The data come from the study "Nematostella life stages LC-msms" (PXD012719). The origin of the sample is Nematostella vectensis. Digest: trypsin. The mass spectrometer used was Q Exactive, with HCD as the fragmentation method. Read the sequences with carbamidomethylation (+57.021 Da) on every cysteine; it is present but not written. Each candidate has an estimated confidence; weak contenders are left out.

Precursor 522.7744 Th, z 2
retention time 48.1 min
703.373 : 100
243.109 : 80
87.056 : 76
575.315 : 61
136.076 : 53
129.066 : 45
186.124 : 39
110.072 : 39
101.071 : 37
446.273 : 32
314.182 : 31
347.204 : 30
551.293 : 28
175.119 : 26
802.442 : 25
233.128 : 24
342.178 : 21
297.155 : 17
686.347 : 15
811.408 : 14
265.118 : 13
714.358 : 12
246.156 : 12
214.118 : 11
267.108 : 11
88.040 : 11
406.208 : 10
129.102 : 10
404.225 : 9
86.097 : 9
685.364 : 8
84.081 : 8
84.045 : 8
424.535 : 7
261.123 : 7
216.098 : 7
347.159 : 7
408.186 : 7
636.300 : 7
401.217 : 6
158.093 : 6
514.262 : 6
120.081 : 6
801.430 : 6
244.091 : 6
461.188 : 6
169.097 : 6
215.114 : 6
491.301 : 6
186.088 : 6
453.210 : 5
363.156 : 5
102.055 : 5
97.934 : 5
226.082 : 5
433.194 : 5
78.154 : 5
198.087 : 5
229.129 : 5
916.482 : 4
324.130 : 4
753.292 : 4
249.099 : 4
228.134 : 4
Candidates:
#1 GANVQEVTAR | 0.99
Modified residues: none
Mass error: -1.6 ppm
Cleavages seen: 8 of 9
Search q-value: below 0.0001
Order not fixed by the main ion series: G1-A2
What each peak is:
immonium E-H2O 84.05
immonium N 87.06
a2 101.07
immonium E 102.06
b2 129.07
y1-NH3 158.09
y1 175.12
internal AN 186.09
internal NV-CO 186.12
internal NV 214.12
a3 215.11
b3-NH3 226.08
internal VQ 228.13
y2-NH3 229.13
b3 243.11
y2 246.16
a4 314.18
b4 342.18
y3 347.20
y4 446.27
b5-NH3 453.21
precursor-NH3++ 514.26
y5 575.32
y6-H2O 685.36
y6-NH3 686.35
y6 703.37
y7 802.44
y8 916.48